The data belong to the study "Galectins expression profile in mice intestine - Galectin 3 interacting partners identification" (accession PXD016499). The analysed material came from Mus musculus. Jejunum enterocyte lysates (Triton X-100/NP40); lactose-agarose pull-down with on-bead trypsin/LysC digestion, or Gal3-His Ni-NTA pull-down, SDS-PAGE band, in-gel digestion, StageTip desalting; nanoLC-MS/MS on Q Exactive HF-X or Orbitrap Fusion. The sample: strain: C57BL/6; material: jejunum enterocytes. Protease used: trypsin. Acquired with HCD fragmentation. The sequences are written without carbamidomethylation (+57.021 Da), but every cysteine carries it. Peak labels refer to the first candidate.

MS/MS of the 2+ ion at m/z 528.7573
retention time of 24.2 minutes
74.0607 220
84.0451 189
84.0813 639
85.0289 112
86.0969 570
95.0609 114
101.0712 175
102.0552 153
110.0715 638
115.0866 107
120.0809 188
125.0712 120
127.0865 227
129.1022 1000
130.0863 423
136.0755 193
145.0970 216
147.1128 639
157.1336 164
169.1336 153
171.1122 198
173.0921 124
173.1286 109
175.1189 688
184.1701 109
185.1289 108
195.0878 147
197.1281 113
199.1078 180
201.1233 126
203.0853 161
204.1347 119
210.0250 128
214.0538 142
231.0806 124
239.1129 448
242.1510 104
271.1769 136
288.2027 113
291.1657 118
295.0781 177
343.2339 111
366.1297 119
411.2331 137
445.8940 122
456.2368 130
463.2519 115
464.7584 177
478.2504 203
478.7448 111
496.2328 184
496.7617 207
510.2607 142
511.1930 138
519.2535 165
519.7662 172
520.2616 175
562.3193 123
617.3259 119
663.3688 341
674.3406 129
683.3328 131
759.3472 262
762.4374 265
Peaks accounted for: 147.11 [y1 +K]; 204.13 [y2 +G]; 291.17 [y3 +S]; 463.25 [y5 +TA]; 562.32 [y6 +V]; 663.37 [y7 +T]; 762.44 [y8 +V]; 295.08 [b2 +M(ox)M(ox)]; 129.10 [y1-H2O]; 130.09 [y1-NH3]; 231.08 [b2-CH4SO]; 496.76 [p-CH4SO²⁺]; 74.06 [immonium T]; 84.08 [immonium K-NH3]
Peptide: M(ox)M(ox)VTVTASGK
Chance of being right: 0.99
Competing matches: n/a
PTMs: oxidation on M1 and oxidation on M2; Elemental formula: C42H77N11O16S2; Theoretical neutral mass: 1055.4991 Da; Share of listed intensity explained: 33%; Taxon: Mus musculus; Order not fixed by the main ion series: T6-A7